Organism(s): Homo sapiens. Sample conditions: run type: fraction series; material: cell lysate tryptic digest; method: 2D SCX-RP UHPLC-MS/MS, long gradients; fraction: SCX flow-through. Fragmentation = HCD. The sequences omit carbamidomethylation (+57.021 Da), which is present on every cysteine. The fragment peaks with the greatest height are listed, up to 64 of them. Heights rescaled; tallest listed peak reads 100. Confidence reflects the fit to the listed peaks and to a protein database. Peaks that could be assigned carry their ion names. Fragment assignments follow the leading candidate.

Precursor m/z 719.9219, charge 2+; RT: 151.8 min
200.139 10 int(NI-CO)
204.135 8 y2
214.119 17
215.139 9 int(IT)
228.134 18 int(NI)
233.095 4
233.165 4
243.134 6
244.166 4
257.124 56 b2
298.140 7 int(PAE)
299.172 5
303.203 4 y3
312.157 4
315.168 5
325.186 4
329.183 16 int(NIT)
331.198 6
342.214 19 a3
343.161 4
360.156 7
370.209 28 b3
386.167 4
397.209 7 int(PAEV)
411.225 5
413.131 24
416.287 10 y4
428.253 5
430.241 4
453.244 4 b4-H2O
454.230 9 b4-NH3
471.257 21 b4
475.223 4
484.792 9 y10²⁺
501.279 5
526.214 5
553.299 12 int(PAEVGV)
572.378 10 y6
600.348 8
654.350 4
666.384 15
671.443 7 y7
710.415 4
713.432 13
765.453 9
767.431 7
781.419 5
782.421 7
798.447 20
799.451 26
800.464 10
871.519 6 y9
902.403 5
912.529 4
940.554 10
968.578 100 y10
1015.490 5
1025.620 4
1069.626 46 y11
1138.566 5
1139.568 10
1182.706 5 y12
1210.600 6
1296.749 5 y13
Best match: [+43.0058]-VNITPAEVGVLVGK
Confidence: 0.99
Molecular formula: C64H111N17O20
Share of listed intensity explained: 58%
Taxon: Homo sapiens
Order taken from the database: A6-E7, G9-V10, G13-K14